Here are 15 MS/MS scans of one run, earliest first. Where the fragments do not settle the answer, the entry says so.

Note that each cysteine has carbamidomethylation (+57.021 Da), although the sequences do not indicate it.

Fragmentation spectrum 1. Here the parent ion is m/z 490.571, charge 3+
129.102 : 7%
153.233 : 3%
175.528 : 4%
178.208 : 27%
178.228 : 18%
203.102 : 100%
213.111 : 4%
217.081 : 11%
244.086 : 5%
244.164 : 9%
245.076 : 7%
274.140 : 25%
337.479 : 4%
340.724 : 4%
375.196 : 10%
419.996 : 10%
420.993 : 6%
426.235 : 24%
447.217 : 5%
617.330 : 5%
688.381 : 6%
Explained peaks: 375.196 = y3 | 617.330 = y4 | 688.381 = y5
Sequences that fit:
1. KHEEEEAK[+114.0429]AER 85%

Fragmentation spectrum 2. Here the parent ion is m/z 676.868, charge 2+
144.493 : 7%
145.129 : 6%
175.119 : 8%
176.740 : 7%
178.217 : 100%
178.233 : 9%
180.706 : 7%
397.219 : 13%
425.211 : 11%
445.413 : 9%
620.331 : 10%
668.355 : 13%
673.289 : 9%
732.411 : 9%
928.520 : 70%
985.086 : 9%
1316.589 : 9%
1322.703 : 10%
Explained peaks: 175.119 = y1 | 732.411 = y5 | 928.520 = y7 | 620.331 = y10^2 | 425.211 = b4 | 397.219 = a4 | 668.355 = precursor-17^2
Sequences that fit:
1. LSSHPVLSK[+114.0429]DR 90%

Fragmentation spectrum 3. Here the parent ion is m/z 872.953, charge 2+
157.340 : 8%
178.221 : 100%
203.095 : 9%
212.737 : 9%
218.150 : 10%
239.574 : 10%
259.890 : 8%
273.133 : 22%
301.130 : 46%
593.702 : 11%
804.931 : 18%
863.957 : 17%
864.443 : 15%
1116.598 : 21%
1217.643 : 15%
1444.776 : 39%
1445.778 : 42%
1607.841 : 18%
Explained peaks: 218.150 = y2 | 1116.598 = y10 | 1217.643 = y11 | 1444.776 = y14 | 1607.841 = y15 | 301.130 = b2 | 273.133 = a2 | 863.957 = precursor-18^2 | 864.443 = precursor-17^2 | 1445.778 = y14+i
Sequences that fit:
1. HYGGLTGLNK[+114.0429]AETAAK 85%

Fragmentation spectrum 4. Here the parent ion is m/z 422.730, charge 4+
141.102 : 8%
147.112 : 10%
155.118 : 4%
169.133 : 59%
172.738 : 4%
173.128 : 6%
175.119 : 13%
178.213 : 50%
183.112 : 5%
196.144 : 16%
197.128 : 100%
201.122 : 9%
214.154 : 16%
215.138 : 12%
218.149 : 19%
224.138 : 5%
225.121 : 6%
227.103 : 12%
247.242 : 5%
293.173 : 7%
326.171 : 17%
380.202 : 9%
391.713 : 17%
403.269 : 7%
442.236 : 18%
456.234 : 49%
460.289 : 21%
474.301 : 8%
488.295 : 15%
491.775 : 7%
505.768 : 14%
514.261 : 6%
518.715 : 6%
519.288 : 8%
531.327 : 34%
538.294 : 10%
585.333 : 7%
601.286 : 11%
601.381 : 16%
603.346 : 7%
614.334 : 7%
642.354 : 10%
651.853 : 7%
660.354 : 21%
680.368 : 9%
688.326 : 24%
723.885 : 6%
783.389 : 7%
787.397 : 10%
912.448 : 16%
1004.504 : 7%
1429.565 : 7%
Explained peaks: 147.112 = y1 | 218.149 = y2 | 460.289 = y3 | 531.327 = y4 | 680.368 = y11^2 | 723.885 = y12^2 | 201.122 = y2-17 | 642.354 = y5-18 | 224.138 = b2-18 | 225.121 = b2-17 | 391.713 = b7-18^2 | 912.448 = b8-17 | 456.234 = b8-18^2 | 505.768 = b9-18^2 | 214.154 = a2 | 514.261 = LRDE internal
Sequences that fit:
1. QISSLRDEVEAK[+114.0429]AK 90%

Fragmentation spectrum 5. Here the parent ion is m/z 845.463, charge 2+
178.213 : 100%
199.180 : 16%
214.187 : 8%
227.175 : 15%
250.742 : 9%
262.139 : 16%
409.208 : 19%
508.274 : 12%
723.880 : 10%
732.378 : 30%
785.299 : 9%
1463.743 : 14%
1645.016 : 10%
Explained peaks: 262.139 = y2 | 409.208 = y3 | 508.274 = y4 | 1463.743 = y13 | 732.378 = y13^2 | 227.175 = b2 | 199.180 = a2
Sequences that fit:
1. ILTGGADK[+114.0429]NVVVFDK 90%

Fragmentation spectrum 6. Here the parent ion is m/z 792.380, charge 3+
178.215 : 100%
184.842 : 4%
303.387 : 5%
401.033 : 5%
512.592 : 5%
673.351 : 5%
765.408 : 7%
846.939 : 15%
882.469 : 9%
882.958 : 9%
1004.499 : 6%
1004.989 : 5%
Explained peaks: 673.351 = y10^2 | 765.408 = y12^2 | 846.939 = y13^2 | 882.469 = y14^2 | 1004.499 = y16^2
Sequences that fit:
1. [-17.0265]-QQQDEAYLASLRADQEK[+114.0429]ER 90%

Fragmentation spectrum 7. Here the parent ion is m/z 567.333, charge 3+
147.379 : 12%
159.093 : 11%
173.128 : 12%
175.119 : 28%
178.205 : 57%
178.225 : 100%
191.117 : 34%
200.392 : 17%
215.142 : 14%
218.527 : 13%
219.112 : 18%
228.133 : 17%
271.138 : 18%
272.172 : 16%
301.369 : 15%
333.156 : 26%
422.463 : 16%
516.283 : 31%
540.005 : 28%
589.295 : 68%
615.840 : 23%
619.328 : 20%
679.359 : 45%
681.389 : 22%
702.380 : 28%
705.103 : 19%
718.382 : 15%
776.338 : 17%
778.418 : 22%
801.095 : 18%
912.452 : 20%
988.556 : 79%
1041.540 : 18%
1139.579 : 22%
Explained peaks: 175.119 = y1 | 516.283 = y5 | 679.359 = y6 | 778.418 = y7 | 988.556 = y9 | 615.840 = y10^2 | 271.138 = GNV internal
Sequences that fit:
1. GVTIVK[+114.0429]PIVYGNVAR 90%

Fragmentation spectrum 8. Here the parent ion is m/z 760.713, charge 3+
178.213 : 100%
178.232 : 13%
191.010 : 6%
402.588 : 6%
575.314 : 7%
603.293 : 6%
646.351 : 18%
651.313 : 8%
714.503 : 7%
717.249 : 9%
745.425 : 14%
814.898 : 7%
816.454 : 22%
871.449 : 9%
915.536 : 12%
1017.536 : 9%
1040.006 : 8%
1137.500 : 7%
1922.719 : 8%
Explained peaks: 575.314 = y4 | 646.351 = y5 | 745.425 = y6 | 816.454 = y7 | 871.449 = b7 | 603.293 = b10^2
Sequences that fit:
1. AYCHILLGNYCVAVADAK[+114.0429]K 85%

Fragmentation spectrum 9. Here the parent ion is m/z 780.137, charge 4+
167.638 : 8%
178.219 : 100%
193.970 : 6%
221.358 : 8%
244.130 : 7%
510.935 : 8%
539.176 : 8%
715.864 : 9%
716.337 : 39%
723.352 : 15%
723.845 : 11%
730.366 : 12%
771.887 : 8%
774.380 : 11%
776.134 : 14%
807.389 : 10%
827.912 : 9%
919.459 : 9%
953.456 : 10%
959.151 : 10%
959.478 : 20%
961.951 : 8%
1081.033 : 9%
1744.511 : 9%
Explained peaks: 716.337 = y7 | 723.352 = y13^2 | 244.130 = b2 | 1081.033 = b17^2 | 827.912 = b13-18^2 | 730.366 = PMMELK internal
Sequences that fit:
1. DKTLK[+114.0429]ICANHYITPMMELKPNAGSDR 40%
2. DKTLKICANHYITPMMELK[+114.0429]PNAGSDR 15%
3. DK[+114.0429]TLKICANHYITPMMELKPNAGSDR 5%
Positional isomers that this scan does not fully resolve.

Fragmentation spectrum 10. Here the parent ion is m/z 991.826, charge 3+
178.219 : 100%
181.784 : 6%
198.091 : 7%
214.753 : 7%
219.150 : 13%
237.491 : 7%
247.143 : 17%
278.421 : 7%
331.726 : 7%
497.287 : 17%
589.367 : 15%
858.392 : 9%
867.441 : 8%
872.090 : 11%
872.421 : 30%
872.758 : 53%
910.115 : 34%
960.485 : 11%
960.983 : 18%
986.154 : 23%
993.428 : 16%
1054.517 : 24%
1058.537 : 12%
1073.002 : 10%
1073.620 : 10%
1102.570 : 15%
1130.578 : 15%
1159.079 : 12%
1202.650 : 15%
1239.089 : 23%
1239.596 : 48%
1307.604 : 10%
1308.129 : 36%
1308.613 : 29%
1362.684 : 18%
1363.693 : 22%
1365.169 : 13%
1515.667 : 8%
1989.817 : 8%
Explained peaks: 589.367 = y4 | 1073.620 = y8 | 1202.650 = y9 | 1362.684 = y10 | 867.441 = y14^2 | 960.485 = y15^2 | 1058.537 = y17^2 | 1159.079 = y19^2 | 1239.089 = y20^2 | 1307.604 = y21^2 | 247.143 = b2 | 497.287 = b4 | 858.392 = b7 | 1054.517 = b9 | 219.150 = a2 | 986.154 = precursor-17^3 | 960.983 = y15^2+i | 1239.596 = y20^2+i | 1363.693 = y10+i
Sequences that fit:
1. FVIHCNSPVWGADKCEELLEK[+114.0429]TVK 90%

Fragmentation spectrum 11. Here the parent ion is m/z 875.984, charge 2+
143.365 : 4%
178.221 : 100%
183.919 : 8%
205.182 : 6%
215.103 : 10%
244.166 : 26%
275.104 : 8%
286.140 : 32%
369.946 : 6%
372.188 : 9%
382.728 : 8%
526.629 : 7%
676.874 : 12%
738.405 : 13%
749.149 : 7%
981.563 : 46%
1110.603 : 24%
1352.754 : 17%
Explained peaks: 244.166 = y2 | 981.563 = y9 | 1110.603 = y10 | 1352.754 = y11 | 676.874 = y11^2 | 215.103 = b2 | 286.140 = b3 | 372.188 = K[+114.0429]E internal
Sequences that fit:
1. DVAIK[+114.0429]EPLVDVVDPK 90%

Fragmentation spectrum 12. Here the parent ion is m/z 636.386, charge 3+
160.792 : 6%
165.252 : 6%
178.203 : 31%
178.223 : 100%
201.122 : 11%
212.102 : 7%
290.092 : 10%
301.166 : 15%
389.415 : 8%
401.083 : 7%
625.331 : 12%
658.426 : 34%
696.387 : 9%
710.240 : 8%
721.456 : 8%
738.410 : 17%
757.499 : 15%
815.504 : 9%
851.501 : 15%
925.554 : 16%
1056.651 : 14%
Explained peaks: 658.426 = y6 | 757.499 = y7 | 1056.651 = y9 | 625.331 = b5 | 738.410 = b6 | 851.501 = b7
Sequences that fit:
1. RIPEEILGK[+114.0429]VSIAVLR 90%

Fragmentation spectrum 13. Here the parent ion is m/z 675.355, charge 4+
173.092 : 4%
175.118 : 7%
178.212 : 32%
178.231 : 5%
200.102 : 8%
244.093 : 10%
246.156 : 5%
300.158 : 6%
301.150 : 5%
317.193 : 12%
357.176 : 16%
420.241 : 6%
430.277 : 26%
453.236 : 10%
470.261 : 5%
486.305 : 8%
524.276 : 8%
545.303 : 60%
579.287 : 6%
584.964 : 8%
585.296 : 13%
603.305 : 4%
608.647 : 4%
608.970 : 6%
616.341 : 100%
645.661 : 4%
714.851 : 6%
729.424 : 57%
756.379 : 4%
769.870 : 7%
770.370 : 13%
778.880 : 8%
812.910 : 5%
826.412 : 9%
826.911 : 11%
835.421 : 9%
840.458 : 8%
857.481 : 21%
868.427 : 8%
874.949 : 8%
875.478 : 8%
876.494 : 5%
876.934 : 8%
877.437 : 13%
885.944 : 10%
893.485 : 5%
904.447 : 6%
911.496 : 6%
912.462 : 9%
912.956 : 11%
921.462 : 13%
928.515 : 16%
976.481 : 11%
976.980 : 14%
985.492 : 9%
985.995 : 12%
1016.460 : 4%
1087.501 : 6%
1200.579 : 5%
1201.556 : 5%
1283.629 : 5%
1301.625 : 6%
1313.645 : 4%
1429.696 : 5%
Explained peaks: 175.118 = y1 | 246.156 = y2 | 317.193 = y3 | 430.277 = y4 | 545.303 = y5 | 616.341 = y6 | 729.424 = y7 | 857.481 = y8 | 928.515 = y9 | 244.093 = b2 | 357.176 = b3 | 470.261 = b4 | 714.851 = b11^2 | 778.880 = b12^2 | 835.421 = b13^2 | 885.944 = b14^2 | 921.462 = b15^2 | 985.492 = b16^2 | 300.158 = y6-17^2 | 840.458 = y8-17 | 420.241 = y8-18^2 | 911.496 = y9-17 | 453.236 = b4-17 | 524.276 = b5-17 | 769.870 = b12-18^2 | 770.370 = b12-17^2 | 826.412 = b13-18^2 | 826.911 = b13-17^2 | 876.934 = b14-18^2 | 877.437 = b14-17^2 | 912.462 = b15-18^2 | 912.956 = b15-17^2 | 976.481 = b16-18^2 | 976.980 = b16-17^2 | 173.092 = TA internal | 200.102 = AQ internal | 301.150 = TAQ internal | 985.995 = b16^2+i
Sequences that fit:
1. QDLLAK[+114.0429]CDRVDQLTAQLADLAAR 99%

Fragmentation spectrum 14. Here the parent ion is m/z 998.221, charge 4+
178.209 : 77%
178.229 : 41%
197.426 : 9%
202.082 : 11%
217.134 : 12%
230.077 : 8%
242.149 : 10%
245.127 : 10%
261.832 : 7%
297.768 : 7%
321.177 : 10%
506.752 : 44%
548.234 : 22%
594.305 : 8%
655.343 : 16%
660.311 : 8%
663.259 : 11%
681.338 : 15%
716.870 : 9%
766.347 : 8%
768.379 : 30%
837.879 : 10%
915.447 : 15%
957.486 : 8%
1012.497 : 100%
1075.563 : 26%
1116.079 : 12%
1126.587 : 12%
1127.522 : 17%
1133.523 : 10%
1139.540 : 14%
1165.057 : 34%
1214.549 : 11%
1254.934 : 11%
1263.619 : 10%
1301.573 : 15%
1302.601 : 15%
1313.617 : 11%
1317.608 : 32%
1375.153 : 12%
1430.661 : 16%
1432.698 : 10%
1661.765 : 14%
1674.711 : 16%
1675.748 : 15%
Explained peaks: 321.177 = y3 | 594.305 = y6 | 681.338 = y7 | 768.379 = y8 | 915.447 = y9 | 1012.497 = y10 | 506.752 = y10^2 | 1127.522 = y11 | 1214.549 = y12 | 1301.573 = y13 | 837.879 = y16^2 | 1165.057 = y21^2 | 1313.617 = y24^2 | 230.077 = b2 | 1661.765 = b15 | 766.347 = b14-17^2 | 202.082 = a2 | 217.134 = PF-28 internal | 245.127 = PF internal | 548.234 = PFTSD internal | 655.343 = PSK[+114.0429]LD internal | 663.259 = PFESSD internal
Sequences that fit:
1. NDPFTSDPFTKNPSLPSK[+114.0429]LDPFESSDPFSSSSVSSK 85%

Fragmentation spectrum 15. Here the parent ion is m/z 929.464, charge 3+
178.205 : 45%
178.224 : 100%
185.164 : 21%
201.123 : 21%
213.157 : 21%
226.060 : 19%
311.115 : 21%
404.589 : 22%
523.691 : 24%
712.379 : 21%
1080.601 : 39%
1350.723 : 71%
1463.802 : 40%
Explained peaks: 1080.601 = y8 | 1350.723 = y12 | 1463.802 = y13 | 213.157 = b2 | 185.164 = a2
Sequences that fit:
1. IVDDCGGAFTMGVIGGGVFQAIK[+114.0429]GFR 60%

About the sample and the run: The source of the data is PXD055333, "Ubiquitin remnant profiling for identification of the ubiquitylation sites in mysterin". The sample was obtained from Homo sapiens. The sample: strain: HEK293T; material: cells; genotype: mysterin wild type overexpression; extract: K-ε-GG ubiquitin remnant peptide enrichment. Enzymatic digestion was performed using trypsin. Spectra were recorded on Orbitrap Fusion Lumos using HCD fragmentation.